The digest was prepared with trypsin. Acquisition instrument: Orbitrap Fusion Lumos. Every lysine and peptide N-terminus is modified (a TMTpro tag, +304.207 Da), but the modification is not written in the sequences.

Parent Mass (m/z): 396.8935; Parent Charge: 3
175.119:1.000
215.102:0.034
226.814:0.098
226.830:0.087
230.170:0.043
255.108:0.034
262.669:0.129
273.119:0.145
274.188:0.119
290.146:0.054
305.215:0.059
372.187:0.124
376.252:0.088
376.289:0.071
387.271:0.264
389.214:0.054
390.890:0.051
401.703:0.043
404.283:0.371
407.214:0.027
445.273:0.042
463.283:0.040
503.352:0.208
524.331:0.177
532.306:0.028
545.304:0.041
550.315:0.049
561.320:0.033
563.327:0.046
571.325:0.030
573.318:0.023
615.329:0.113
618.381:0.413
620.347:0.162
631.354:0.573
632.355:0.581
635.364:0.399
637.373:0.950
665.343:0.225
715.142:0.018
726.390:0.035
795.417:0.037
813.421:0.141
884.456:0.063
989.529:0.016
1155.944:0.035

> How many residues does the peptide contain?
Peptide length = 8 residues.

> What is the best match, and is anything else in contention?
ASSDHLVR
Confidence: firm

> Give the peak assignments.
175.119: y1 | 274.188: y2 | 387.271: y3 | 524.331: y4 | 262.669: y4++ | 726.390: y6 | 813.421: y7 | 407.214: y7++ | 376.252: b1 | 463.283: b2 | 550.315: b3 | 665.343: b4 | 401.703: b5++ | 795.417: y7-H2O | 445.273: b2-H2O | 532.306: b3-H2O | 390.890: parent-H2O+++ | 305.215: tag ion

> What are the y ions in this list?
y1, y2, y3, y4, y6 and y7.

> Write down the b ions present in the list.
b1, b2, b3, b4 and b5.

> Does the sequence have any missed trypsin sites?
No missed cleavages.